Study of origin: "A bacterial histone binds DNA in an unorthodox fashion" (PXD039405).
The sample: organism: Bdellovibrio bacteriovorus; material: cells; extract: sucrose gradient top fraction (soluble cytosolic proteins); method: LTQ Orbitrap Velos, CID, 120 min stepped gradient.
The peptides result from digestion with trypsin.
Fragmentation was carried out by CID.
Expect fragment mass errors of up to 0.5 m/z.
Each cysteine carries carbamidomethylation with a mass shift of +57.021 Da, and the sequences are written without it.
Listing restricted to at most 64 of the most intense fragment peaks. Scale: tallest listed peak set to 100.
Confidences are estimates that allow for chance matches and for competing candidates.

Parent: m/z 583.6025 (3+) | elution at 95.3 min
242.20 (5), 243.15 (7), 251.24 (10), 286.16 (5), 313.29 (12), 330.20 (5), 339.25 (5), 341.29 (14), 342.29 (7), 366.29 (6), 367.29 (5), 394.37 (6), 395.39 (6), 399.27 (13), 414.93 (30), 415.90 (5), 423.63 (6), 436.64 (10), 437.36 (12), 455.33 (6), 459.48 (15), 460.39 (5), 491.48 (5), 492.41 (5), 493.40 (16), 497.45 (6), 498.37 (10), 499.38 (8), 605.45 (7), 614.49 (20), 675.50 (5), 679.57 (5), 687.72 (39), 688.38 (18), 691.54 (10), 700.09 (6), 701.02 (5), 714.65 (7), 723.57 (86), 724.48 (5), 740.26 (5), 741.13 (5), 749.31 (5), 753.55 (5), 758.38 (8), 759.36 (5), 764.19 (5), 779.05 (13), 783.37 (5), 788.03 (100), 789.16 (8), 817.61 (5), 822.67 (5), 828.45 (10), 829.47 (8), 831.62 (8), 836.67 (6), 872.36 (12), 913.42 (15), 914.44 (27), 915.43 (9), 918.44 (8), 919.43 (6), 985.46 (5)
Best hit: SSEAM[Oxidation]ELLNAMNTGHK [99%]
Mods: oxidation on M5; Calculated monoisotopic mass: 1747.7869 Da; Share of listed intensity explained: 45%; Bonds covered: 8 of 15; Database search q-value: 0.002; Neutral mass: 1747.786 Da
Marked peaks: 341.29: y3+ | 758.38: y7+ | 872.36: y8+ | 436.64: y8++ | 985.46: y9+ | 493.40: y9++ | 614.49: y11++ | 723.57: y13++ | 788.03: y14++ | 831.62: y15++ | 779.05: y14-H2O++ | 687.72: y12++ or y6+ | 759.36: y7+ isotope